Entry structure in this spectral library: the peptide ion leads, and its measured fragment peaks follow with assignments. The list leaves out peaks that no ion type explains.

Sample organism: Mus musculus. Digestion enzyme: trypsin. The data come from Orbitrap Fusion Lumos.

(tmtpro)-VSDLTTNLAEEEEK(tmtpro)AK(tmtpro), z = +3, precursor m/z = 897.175
1) [216.098, 85] <TN internal>
2) [305.214, 579] <tag ion>
3) [376.288, 340] <a1>
4) [404.283, 677] <b1>
5) [451.320, 683] <y1>
6) [491.315, 159] <b2>
7) [522.358, 481] <y2>
8) [542.356, 71] <y4^2>
9) [606.342, 999] <b3>
10) [606.878, 117] <y5^2>
11) [691.432, 106] <a4>
12) [701.419, 74] <b4-H2O>
13) [719.427, 655] <b4>
14) [802.464, 86] <b5-H2O>
15) [820.474, 382] <b5>
16) [903.514, 109] <b6-H2O>
17) [921.522, 129] <b6>
18) [954.659, 327] <y3>
19) [1035.565, 343] <b7>
20) [1083.702, 140] <y4>
21) [1148.652, 221] <b8>
22) [1212.742, 159] <y5>
23) [1219.694, 73] <b9>
24) [1341.788, 196] <y6>
25) [1470.835, 141] <y7>
26) [1541.868, 239] <y8>
27) [2084.187, 75] <y13>
28) [2168.159, 102] <b14>
Probability: 0.99

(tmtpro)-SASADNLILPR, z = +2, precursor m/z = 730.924
1) [112.087, 31] <R-NH3 immonium>
2) [158.092, 27] <y1-NH3>
3) [175.119, 121] <y1>
4) [230.077, 40] <DN internal>
5) [255.145, 225] <y2-NH3>
6) [272.172, 277] <y2>
7) [301.114, 29] <ADN internal>
8) [305.215, 148] <tag ion>
9) [341.218, 49] <NLI internal>
10) [364.252, 35] <a1>
11) [368.230, 106] <y3-NH3>
12) [385.256, 103] <y3>
13) [392.247, 149] <b1>
14) [463.284, 85] <b2>
15) [498.342, 46] <y4>
16) [550.315, 58] <b3>
17) [611.424, 51] <y5>
18) [621.353, 100] <b4>
19) [708.443, 64] <y6-NH3>
20) [725.467, 999] <y6>
21) [736.380, 336] <b5>
22) [840.495, 66] <y7>
23) [850.423, 459] <b6>
24) [911.524, 28] <y8>
25) [935.515, 64] <a7>
26) [963.509, 389] <b7>
27) [998.565, 105] <y9>
28) [1069.600, 142] <y10>
29) [1076.592, 148] <b8>
30) [1189.670, 51] <b9>
Probability: 0.99

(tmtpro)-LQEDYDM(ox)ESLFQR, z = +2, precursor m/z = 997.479
1) [120.080, 116] <F immonium>
2) [136.075, 83] <Y immonium>
3) [158.092, 51] <y1-NH3>
4) [175.118, 434] <y1>
5) [286.150, 144] <y2-NH3>
6) [303.177, 132] <y2>
7) [305.214, 362] <tag ion>
8) [373.134, 60] <QED internal>
9) [390.303, 348] <a1>
10) [418.298, 719] <b1>
11) [433.219, 117] <y3-NH3>
12) [450.245, 110] <y3>
13) [518.362, 56] <a2>
14) [546.356, 262] <b2>
15) [563.329, 88] <y4>
16) [650.361, 427] <y5>
17) [675.398, 154] <b3>
18) [761.392, 94] <y6-H2O>
19) [779.405, 114] <y6>
20) [790.424, 470] <b4>
21) [862.440, 999] <y7-CH4SO>
22) [925.490, 95] <a5>
23) [953.489, 92] <b5>
24) [965.477, 154] <precursor-CH4SO^2>
25) [977.465, 78] <y8-CH4SO>
26) [1040.523, 62] <a6>
27) [1068.515, 312] <b6>
28) [1140.530, 512] <y9-CH4SO>
29) [1255.557, 134] <y10-CH4SO>
30) [1384.602, 68] <y11-CH4SO>
31) [1512.660, 76] <y12-CH4SO>
Probability: 0.99

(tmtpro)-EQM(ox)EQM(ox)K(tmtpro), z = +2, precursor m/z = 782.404
1) [305.213, 646] <tag ion>
2) [406.261, 293] <a1>
3) [434.256, 999] <b1>
4) [451.319, 751] <y1>
5) [534.319, 253] <a2>
6) [534.357, 483] <y2-CH4SO>
7) [562.314, 578] <b2>
8) [598.354, 98] <y2>
9) [645.352, 213] <b3-CH4SO>
10) [662.414, 307] <y3-CH4SO>
11) [709.347, 103] <b3>
12) [726.411, 188] <y3>
13) [791.455, 256] <y4-CH4SO>
14) [838.392, 231] <b4>
15) [902.453, 464] <b5-CH4SO>
16) [966.451, 249] <b5>
Probability: 0.99

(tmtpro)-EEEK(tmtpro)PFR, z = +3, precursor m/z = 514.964
1) [158.092, 127] <y1-NH3>
2) [175.119, 972] <y1>
3) [305.160, 126] <y2-NH3>
4) [402.213, 481] <y3-NH3>
5) [419.240, 435] <y3>
6) [434.256, 303] <b1>
7) [851.541, 365] <y4>
8) [980.584, 238] <y5>
9) [1096.647, 298] <a4>
10) [1109.625, 335] <y6>
11) [1124.641, 999] <b4>
Probability: 0.98

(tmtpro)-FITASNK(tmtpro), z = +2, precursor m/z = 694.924
1) [305.214, 430] <tag ion>
2) [404.228, 55] <y5-NH3^2>
3) [424.287, 312] <a1>
4) [451.319, 297] <y1>
5) [452.282, 999] <b1>
6) [537.372, 107] <a2>
7) [565.365, 715] <b2>
8) [634.383, 29] <y3-H2O>
9) [635.365, 29] <y3-NH3>
10) [638.417, 27] <a3>
11) [648.402, 55] <b3-H2O>
12) [652.394, 447] <y3>
13) [666.414, 421] <b3>
14) [709.457, 55] <a4>
15) [719.440, 95] <b4-H2O>
16) [723.432, 338] <y4>
17) [737.451, 333] <b4>
18) [796.489, 32] <a5>
19) [806.470, 78] <b5-H2O>
20) [824.479, 676] <b5>
21) [919.552, 27] <y6-H2O>
22) [937.562, 298] <y6>
Probability: 0.99